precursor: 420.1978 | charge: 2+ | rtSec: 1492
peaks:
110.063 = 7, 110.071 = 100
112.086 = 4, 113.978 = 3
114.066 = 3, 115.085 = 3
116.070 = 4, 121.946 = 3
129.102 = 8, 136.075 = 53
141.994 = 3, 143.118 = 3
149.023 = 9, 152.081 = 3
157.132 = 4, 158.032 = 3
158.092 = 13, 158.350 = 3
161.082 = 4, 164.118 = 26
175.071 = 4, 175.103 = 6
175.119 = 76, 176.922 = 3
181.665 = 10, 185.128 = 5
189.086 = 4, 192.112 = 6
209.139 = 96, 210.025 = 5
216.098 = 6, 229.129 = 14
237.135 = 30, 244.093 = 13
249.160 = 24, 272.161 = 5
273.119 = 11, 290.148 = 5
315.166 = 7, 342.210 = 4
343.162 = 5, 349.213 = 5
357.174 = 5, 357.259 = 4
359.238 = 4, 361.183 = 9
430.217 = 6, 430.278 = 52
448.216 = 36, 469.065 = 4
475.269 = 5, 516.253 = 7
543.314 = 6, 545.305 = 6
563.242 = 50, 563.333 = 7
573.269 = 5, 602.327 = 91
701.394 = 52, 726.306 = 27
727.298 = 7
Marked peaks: 175.119 y1; 290.148 y2; 361.183 y3; 448.216 y4; 563.242 y5; 726.306 y6; 158.092 y1-NH3; 273.119 y2-NH3; 216.098 y4-NH3^2; 249.160 a2; 112.086 R-NH3 immonium; 136.075 Y immonium
Plausible peptides:
- LYDSADR, probability 0.99
Precursor mass error: -1.2 ppm
Cleavages seen: 6 of 6
Source protein: L-cysteine:1D-myo-inositol 2-amino-2-deoxy-alpha-D-glucopyranoside ligase (mshC, P9WJM9)
Location: 21-27
Measured neutral mass: 838.381 Da
Stretches of unproven order: none
Apparently also in the isolation window: HVGDAIAR, charge 2, m/z 419.73; its peaks: 237.135 b2; 359.238 y3; 430.278 y4; 545.305 y5; 602.327 y6; 701.394 y7

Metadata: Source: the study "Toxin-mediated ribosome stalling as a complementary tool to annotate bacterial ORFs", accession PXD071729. Sample species: Mycobacterium tuberculosis H37Rv. The protease here was trypsin. Mass spectrometer used: Orbitrap Eclipse.